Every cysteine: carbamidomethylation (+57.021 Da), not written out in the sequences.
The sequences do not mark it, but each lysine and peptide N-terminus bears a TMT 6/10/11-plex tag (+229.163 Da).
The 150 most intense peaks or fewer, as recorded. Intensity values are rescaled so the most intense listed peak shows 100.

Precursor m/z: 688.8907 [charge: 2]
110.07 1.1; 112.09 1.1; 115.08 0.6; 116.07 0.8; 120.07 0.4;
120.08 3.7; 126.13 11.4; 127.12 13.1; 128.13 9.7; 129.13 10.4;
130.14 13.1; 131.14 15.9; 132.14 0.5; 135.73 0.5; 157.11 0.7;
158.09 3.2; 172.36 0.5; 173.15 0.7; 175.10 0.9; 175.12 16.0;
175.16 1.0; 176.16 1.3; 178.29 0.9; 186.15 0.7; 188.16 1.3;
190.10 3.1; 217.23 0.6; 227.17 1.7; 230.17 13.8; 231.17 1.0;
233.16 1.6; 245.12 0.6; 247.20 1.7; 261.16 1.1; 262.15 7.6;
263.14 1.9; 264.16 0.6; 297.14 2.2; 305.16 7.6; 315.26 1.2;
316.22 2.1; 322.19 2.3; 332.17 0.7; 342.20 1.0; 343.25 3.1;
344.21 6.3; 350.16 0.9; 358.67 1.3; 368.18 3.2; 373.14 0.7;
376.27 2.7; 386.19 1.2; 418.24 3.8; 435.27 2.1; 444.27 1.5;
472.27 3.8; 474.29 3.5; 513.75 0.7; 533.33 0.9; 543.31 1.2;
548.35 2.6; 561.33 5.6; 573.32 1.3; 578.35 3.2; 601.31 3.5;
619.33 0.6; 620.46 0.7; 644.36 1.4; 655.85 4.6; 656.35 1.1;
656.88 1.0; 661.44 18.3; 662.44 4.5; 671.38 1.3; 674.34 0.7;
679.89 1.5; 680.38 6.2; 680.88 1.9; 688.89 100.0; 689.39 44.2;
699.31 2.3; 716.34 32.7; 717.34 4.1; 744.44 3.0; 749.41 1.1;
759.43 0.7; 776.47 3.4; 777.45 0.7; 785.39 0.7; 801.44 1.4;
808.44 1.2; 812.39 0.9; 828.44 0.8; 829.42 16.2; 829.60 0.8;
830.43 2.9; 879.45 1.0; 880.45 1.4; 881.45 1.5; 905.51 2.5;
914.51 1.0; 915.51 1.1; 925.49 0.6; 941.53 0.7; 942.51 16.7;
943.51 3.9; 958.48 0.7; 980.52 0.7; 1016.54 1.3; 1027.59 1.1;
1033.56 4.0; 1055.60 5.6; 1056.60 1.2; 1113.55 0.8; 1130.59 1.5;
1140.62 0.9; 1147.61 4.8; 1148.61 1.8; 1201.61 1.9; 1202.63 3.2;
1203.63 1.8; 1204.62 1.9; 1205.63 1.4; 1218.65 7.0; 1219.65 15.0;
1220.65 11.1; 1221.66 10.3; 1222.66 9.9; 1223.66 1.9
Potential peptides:
  NQEDILLFR (65%)
  NQEDIILFR (30%)
Measured neutral mass: 1375.767 Da
Peaks accounted for, taking the likeliest candidate: y1 (175.12), y2 (322.19), y3 (435.27), y4 (548.35), y5 (661.44), y6 (776.47), y7 (905.51), y8 (1033.56), b1 (344.21), b2 (472.27), b3 (601.31), b4 (716.34), b5 (829.42), b6 (942.51), b7 (1055.60), y1-H2O (157.11), y1-NH3 (158.09), y2-NH3 (305.16), y3-NH3 (418.24), y8-NH3 (1016.54), b4-NH3 (699.31), b5-NH3 (812.39), a1 (316.22), a2 (444.27), a3 (573.32), a6 (914.51), a7 (1027.59), prec-H2O++ (679.89), prec-NH3++ (680.38), prec++ (688.89), IL internal (227.17), LF-CO internal (233.16), LF internal (261.16), DIL internal (342.20), QED internal (373.14), imm R-NH3 (112.09), imm F (120.08), whole tag (230.17), tag reporter (126.13), tag reporter (127.12), tag reporter (128.13), tag reporter (129.13), tag reporter (130.14), tag reporter (131.14), tag reporter 13C (132.14), whole tag 13C (231.17), y5 13C (662.44), prec-NH3++ 13C (680.88), prec++ 13C (689.39), b4 13C (717.34), b5 13C (830.43), a6 13C (915.51), b6 13C (943.51), b7 13C (1056.60)

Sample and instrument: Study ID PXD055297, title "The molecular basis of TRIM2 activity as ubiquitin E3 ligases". Organisms in this study: Homo sapiens and Mus musculus. The digest was prepared with trypsin. Fragmentation was carried out by HCD.